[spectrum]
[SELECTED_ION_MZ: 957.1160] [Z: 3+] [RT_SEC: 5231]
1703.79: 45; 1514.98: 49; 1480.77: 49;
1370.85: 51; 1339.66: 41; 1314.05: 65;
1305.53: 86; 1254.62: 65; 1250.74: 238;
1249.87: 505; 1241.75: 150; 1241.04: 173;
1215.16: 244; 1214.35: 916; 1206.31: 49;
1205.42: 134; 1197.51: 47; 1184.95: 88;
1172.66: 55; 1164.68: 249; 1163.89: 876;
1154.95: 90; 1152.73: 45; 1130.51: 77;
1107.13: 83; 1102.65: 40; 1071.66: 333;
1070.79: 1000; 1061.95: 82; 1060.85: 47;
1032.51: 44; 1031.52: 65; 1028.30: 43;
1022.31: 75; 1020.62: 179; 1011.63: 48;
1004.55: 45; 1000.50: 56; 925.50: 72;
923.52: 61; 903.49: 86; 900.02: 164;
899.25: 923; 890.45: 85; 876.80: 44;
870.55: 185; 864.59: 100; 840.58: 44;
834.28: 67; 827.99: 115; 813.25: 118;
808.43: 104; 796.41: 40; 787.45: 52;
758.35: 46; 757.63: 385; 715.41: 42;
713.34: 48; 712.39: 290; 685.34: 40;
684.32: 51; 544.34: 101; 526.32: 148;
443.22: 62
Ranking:
1. (+27.99)-SGAQATWTELPWPHEKVDGALC(+57.02)MEK: 0.25
2. S(+27.99)GAQATWTELPWPHEKVDGALC(+57.02)MEK: 0.10
3. something else: 0.65
Too few site-determining ions to place the modification firmly.
What each peak is for the first candidate: b5 at 443.22, b6-H2O at 526.32, b6 at 544.34, b7-H2O at 712.39, y13++ at 757.63, y7 at 808.43, b8-H2O at 813.25, y15++ at 899.25, y8 at 923.52, y9-H2O at 1004.55, b18++ at 1031.52, y18-NH3++ or y18-H2O++ at 1061.95, y18++ at 1070.79, y19-H2O++ or y19-NH3++ at 1154.95, y19++ at 1163.89, y20-H2O++ or y20-NH3++ at 1205.42, y20++ at 1214.35, y21-NH3++ or y21-H2O++ at 1241.04, y21++ at 1249.87, b12-NH3 at 1339.66

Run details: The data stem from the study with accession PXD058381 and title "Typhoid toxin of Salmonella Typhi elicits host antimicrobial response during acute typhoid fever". The sample was prepared from Homo sapiens. Experimental condition: material: blood plasma, immunodepleted of 14 abundant proteins. Protease: trypsin. Spectra from LTQ Orbitrap Elite, fragmentation method CID. Fragment masses are of low resolution, good to about 0.5 m/z.